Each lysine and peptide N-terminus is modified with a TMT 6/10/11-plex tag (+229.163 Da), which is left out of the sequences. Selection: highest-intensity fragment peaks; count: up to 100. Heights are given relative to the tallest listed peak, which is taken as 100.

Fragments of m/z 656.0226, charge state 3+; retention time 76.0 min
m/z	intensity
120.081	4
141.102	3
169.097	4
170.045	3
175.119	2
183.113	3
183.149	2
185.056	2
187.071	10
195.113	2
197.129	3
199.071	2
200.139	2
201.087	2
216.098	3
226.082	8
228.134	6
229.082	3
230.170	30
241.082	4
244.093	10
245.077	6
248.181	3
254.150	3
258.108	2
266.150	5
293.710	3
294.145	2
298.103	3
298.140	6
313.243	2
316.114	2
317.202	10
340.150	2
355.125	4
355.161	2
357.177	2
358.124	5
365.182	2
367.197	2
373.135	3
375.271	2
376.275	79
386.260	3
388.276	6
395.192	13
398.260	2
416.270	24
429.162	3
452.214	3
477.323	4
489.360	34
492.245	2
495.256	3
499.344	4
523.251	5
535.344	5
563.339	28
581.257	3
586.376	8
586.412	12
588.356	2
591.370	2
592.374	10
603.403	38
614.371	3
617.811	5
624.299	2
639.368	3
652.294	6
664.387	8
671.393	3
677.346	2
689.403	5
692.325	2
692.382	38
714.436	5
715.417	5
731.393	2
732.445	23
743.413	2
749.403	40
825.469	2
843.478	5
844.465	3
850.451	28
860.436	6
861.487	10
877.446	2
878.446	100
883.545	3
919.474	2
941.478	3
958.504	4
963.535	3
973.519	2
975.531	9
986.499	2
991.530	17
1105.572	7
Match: SVFEGELNEENLK (99%)
PTMs: only the fixed ones
Monoisotopic mass: 1965.0461 Da
Precursor error: -0.0 ppm
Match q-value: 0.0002
Protein's organism: Drosophila melanogaster
Precursor neutral mass: 1965.046 Da
Order taken from the database: none
Assignments:
m/z 120.081: immonium F
m/z 187.071: EG internal
m/z 200.139: LN-CO internal
m/z 216.098: NE-CO internal
m/z 226.082: NE-H2O internal
m/z 228.134: LN internal
m/z 230.170: whole tag
m/z 244.093: NE internal
m/z 298.103: EGE-H2O internal
m/z 316.114: EGE internal
m/z 317.202: b1
m/z 355.125: NEE-H2O internal
m/z 357.177: ELN internal
m/z 373.135: NEE internal
m/z 376.275: y1
m/z 388.276: a2
m/z 398.260: b2-H2O
m/z 416.270: b2
m/z 489.360: y2
m/z 535.344: a3
m/z 563.339: b3
m/z 586.376: y3-NH3
m/z 603.403: y3
m/z 664.387: a4
m/z 692.382: b4
m/z 714.436: y4-H2O
m/z 715.417: y4-NH3
m/z 731.393: b5-H2O
m/z 732.445: y4
m/z 749.403: b5
m/z 843.478: y5-H2O
m/z 844.465: y5-NH3
m/z 850.451: a6
m/z 860.436: b6-H2O
m/z 861.487: y5
m/z 878.446: b6
m/z 958.504: y6-NH3
m/z 963.535: a7
m/z 973.519: b7-H2O
m/z 975.531: y6
m/z 991.530: b7
m/z 1105.572: b8

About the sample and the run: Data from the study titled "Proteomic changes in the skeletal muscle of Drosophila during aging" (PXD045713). The material is from Drosophila melanogaster. Sample conditions: run type: fraction series; strain: w1118; material: thorax (skeletal muscle), male; mixed conditions: age 1 week and 8 weeks; fraction: 9. The protease here was trypsin. Fragmentation was carried out by HCD, with Orbitrap Fusion as the instrument.